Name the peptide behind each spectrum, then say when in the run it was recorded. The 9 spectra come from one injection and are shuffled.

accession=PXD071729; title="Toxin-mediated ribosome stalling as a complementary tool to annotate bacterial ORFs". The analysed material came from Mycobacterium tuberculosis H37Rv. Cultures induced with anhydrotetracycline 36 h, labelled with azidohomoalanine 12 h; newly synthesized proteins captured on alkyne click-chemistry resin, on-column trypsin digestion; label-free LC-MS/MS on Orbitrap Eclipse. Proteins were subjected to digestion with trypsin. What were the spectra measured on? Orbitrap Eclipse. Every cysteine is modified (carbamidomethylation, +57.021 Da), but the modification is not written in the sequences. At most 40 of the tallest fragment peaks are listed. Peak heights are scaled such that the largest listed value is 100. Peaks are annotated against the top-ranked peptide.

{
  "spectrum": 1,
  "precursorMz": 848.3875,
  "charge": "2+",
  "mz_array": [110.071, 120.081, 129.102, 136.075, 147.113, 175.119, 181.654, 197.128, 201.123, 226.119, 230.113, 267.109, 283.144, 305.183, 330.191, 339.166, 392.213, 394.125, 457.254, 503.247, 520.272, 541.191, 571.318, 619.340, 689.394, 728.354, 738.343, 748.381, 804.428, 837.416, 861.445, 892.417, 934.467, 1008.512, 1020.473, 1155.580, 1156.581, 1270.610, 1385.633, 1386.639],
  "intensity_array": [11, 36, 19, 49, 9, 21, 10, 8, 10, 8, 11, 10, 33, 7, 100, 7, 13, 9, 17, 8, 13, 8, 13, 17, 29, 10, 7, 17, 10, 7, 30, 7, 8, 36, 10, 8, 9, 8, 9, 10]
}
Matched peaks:
175.119	y1 +R
689.394	y7
804.428	y8 +D
861.445	y9 +G
1008.512	y10 +F
1155.580	y11 +F
1270.610	y12 +D
1385.633	y13 +D
541.191	b4
283.144	a2
230.113	internal TAG
394.125	internal YDD
120.081	immonium F
136.075	immonium Y
1156.581	y11 isotope
1386.639	y13 isotope
Candidate: FYDDFFGDATTAGIR
Match confidence: 0.99
Retention time: 100.2 min

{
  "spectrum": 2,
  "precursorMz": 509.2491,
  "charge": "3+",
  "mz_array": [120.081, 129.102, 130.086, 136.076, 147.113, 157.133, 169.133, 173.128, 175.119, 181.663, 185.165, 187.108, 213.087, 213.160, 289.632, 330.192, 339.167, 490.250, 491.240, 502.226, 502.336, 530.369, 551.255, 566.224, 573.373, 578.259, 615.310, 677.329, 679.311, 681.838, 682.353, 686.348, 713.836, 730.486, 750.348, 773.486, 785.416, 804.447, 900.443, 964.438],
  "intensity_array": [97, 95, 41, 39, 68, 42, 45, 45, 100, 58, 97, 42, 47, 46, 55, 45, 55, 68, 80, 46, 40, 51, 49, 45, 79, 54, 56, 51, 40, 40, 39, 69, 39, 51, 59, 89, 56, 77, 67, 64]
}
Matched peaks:
175.119	y1 +R
566.224	y4 +M[+15.9949]ED
679.311	y5 +L
750.348	y6 +A
964.438	y8 +DV
551.255	y9 2+ +H
713.836	y12 2+ +PDI
677.329	b6
339.167	b6 2+
502.226	y4-CH4SO
615.310	y5-CH4SO
686.348	y6-CH4SO
785.416	y7-CH4SO
900.443	y8-CH4SO
681.838	y12-CH4SO 2+
169.133	a2
578.259	internal PDIHD
Candidate: VPDIHDVALM[+15.9949]EDR
Match confidence: 0.99
Retention time: 68.5 min

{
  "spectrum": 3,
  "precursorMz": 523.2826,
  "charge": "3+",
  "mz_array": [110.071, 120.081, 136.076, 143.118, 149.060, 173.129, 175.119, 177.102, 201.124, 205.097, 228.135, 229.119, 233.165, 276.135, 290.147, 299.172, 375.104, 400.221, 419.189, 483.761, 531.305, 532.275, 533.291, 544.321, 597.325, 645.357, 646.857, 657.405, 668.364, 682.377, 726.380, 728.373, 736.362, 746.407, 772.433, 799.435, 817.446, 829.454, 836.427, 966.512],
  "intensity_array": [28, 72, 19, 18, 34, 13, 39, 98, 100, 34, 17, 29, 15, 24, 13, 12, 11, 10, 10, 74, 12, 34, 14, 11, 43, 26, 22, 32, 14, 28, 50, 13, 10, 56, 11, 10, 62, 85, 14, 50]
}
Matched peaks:
175.119	y1 +R
544.321	y5
657.405	y6 +L
772.433	y7 +D
829.454	y8 +G
966.512	y9 +H
483.761	y9 2+
533.291	y10 2+ +V
597.325	y12 2+ +GA
646.857	y13 2+ +V
682.377	y14 2+ +A
205.097	b2 +GF
276.135	b3 +A
532.275	b12-H2O 2+
177.102	a2
201.124	internal DL-CO
228.135	internal AVG
229.119	internal DL
299.172	internal LGQ
110.071	immonium H
120.081	immonium F
Candidate: GFAVGAVHGDLGQLAR
Match confidence: 0.99
Retention time: 93.3 min

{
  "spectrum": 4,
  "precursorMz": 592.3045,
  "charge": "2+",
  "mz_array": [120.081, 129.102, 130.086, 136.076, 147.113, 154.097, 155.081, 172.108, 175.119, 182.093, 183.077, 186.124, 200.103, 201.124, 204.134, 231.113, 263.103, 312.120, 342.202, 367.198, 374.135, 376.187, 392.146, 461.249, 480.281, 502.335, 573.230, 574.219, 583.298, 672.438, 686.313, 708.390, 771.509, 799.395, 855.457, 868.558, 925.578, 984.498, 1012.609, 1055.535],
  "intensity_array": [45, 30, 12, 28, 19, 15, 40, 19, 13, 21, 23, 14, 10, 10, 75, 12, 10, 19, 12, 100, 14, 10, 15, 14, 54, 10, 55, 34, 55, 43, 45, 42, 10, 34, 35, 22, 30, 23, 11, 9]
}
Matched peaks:
147.113	y1 +K
204.134	y2 +G
367.198	y3 +Y
480.281	y4 +L
708.390	y6 +DI
855.457	y7 +F
984.498	y8 +E
1055.535	y9 +A
200.103	b2 +QA
129.102	y1-H2O
130.086	y1-NH3
186.124	y2-H2O
182.093	b2-H2O
183.077	b2-NH3
312.120	b3-NH3
573.230	b5-H2O
574.219	b5-NH3
686.313	b6-H2O
799.395	b7-H2O
172.108	a2
583.298	precursor-H2O 2+
263.103	internal FD
342.202	internal DIL
374.135	internal EFD-H2O
376.187	internal FDI
392.146	internal EFD
120.081	immonium F
136.076	immonium Y
Candidate: QAEFDILYGK
Match confidence: 0.99
Probable second peptide in the scan: NGSGPVGLILTR (2+), giving y1 175.119, y4 502.335, y6 672.438, y7 771.509, y8 868.558, y9 925.578, y10 1012.609
Retention time: 85.1 min

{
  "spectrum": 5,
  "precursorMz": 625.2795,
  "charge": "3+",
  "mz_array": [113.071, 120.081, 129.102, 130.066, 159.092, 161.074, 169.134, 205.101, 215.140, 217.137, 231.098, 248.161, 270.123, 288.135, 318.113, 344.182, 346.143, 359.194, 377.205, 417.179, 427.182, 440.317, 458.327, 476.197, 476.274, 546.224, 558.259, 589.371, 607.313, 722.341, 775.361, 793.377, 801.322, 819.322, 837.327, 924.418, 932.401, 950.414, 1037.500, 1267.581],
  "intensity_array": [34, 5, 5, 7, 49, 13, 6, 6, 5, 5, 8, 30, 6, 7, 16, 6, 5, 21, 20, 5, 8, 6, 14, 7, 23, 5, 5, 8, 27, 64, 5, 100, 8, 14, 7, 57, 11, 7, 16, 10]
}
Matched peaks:
248.161	y2 +TK
377.205	y3 +E
476.274	y4 +V
607.313	y5 +M
722.341	y6 +D
793.377	y7 +A
924.418	y8 +M
1037.500	y9 +L
476.197	b4
837.327	b7 +MTE
950.414	b8 +L
129.102	y1-H2O
359.194	y3-H2O
775.361	y7-H2O
819.322	b7-H2O
932.401	b8-H2O
161.074	a2
231.098	internal TE
270.123	internal WT-H2O
288.135	internal WT
318.113	internal MAD
344.182	internal TEL
346.143	internal DMV
417.179	internal ADMV
159.092	immonium W
Candidate: GMWTMTELMADMVETK
Match confidence: 0.99
Retention time: 119.7 min

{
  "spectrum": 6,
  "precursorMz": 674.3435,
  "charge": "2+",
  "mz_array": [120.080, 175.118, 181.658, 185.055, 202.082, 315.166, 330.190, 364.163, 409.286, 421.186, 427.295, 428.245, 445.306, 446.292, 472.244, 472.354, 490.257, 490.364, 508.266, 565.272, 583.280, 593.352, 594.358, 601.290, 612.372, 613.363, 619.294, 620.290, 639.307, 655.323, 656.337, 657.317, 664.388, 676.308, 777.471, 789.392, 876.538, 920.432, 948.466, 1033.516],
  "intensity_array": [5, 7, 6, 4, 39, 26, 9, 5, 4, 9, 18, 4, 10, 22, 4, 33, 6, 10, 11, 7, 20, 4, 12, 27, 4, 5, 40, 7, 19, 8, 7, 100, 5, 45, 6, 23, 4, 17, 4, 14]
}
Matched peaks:
364.163	y3 +CGK
421.186	y4 +G
676.308	y7 +GPT
789.392	y8 +L
920.432	y9 +M
1033.516	y10 +L
202.082	b2 +SN
315.166	b3 +I
185.055	b2-NH3
Candidate: SNILMLGPTGCGK
Match confidence: 0.99
Retention time: 77.8 min

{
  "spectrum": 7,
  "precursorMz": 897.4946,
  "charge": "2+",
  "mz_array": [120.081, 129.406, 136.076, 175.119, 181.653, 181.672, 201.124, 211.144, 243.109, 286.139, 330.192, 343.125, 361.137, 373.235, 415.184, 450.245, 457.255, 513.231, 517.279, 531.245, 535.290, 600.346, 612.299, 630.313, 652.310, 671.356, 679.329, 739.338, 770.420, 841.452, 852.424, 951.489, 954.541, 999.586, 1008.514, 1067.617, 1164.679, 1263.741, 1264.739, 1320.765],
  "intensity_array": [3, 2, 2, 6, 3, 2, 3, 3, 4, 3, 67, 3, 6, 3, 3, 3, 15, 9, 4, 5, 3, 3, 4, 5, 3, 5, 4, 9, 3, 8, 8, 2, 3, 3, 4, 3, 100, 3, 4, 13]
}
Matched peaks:
175.119	y1 +R
671.356	y5
770.420	y6 +V
841.452	y7 +A
954.541	y8 +I
1067.617	y9 +L
1164.679	y10 +P
1263.741	y11 +V
1320.765	y12 +G
361.137	b4
531.245	b6 +LG
630.313	b7 +V
343.125	b4-H2O
513.231	b6-H2O
612.299	b7-H2O
211.144	internal PL
286.139	internal DLG
136.076	immonium Y
1264.739	y11 isotope
Candidate: SASDLGVPLIAVGLYYR
Match confidence: 0.99
Retention time: 113.3 min

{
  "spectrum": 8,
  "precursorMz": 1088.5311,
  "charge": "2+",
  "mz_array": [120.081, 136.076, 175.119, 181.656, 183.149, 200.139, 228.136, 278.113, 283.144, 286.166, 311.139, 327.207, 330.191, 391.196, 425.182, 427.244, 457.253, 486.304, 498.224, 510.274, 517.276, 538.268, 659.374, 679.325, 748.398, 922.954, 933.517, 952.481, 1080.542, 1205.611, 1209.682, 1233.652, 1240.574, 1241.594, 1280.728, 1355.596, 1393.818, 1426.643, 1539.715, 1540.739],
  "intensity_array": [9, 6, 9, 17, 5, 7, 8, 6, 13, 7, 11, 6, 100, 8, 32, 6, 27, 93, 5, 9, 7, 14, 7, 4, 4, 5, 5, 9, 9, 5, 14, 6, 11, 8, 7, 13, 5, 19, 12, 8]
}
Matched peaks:
175.119	y1 +R
486.304	y4 +PLT
748.398	y6 +FD
952.481	y8 +GF
1080.542	y10 +GA
1240.574	y11 +C
1355.596	y12 +D
1426.643	y13 +A
1539.715	y14 +L
311.139	b2 +FY
425.182	b3 +N
538.268	b4 +L
283.144	a2
510.274	a4
200.139	internal NL-CO
228.136	internal NL
278.113	internal YN
391.196	internal YNL
120.081	immonium F
136.076	immonium Y
Candidate: FYNLVLADCGAGFFDPLTR
Match confidence: 0.99
Retention time: 117.2 min

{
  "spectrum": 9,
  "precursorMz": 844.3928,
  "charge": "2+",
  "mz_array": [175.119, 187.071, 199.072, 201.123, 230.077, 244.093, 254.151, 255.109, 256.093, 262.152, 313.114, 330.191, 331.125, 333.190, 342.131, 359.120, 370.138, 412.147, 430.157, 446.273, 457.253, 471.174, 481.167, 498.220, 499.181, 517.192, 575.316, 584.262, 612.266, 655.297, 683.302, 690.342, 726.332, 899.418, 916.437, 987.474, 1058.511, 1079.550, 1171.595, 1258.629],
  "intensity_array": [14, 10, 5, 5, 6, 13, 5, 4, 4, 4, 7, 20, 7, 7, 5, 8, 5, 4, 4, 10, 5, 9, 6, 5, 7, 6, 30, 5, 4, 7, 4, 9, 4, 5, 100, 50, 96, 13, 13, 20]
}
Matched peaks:
175.119	y1 +R
262.152	y2 +S
333.190	y3 +A
446.273	y4 +L
575.316	y5 +E
690.342	y6 +D
916.437	y8 +PE
987.474	y9 +A
1058.511	y10 +A
1171.595	y11 +I
1258.629	y12 +S
187.071	b2 +AD
244.093	b3 +G
430.157	b5 +GE
517.192	b6 +S
899.418	y8-NH3
412.147	b5-H2O
499.181	b6-H2O
612.266	b7-H2O
683.302	b8-H2O
201.123	internal SI
230.077	internal DGG
331.125	internal GGES
342.131	internal PED
359.120	internal DGGE
471.174	internal PEDE
655.297	internal PEDELA
Candidate: ADGGESIAAPEDELASR
Match confidence: 0.99
Retention time: 62.6 min